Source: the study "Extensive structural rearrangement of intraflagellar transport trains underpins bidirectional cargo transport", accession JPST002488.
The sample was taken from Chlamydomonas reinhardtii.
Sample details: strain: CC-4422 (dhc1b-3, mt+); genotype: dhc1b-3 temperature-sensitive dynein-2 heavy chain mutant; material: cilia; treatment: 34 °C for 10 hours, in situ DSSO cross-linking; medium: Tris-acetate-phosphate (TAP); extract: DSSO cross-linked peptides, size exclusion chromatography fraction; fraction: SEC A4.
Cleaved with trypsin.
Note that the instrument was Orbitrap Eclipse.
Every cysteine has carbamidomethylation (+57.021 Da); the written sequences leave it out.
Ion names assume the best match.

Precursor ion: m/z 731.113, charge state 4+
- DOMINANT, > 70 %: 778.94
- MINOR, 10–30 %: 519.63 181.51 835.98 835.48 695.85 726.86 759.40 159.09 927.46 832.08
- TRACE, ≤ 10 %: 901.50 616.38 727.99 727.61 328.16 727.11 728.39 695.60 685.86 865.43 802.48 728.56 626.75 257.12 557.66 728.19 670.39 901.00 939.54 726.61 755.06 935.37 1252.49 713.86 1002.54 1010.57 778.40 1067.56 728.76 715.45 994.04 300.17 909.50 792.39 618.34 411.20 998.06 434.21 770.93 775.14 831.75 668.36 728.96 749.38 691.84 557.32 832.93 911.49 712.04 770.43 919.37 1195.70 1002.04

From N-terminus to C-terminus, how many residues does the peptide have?
It contains 29 residues.

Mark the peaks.
mz,ion
159.09,imm. W
257.12,b4+
300.17,a5+
328.16,b5+
411.20,b6-H2O+
434.21,internal-PGAHA
519.63,y16+++
557.32,y17+++
557.66,y17+++ 13C
616.38,y6+
695.60,y27++++
695.85,y27++++ 13C
712.04,y20+++
715.45,y7+
726.61,precursor-H2O++++
726.86,precursor-NH3++++
727.11,precursor-NH3++++ 13C
778.40,y22+++
778.94,y16++
802.48,y8+
831.75,y23+++
832.08,y23+++ 13C
835.48,y17++
835.98,y17++ 13C
865.43,y24+++
901.00,y18++
901.50,y18++ 13C
935.37,b10+
939.54,y9+
994.04,y19++
1010.57,y10+
1067.56,y20++
1252.49,b12+

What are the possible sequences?
AAGGATCAQM[Oxidation]WMIPGAHALAHSVGVTALR - fairly high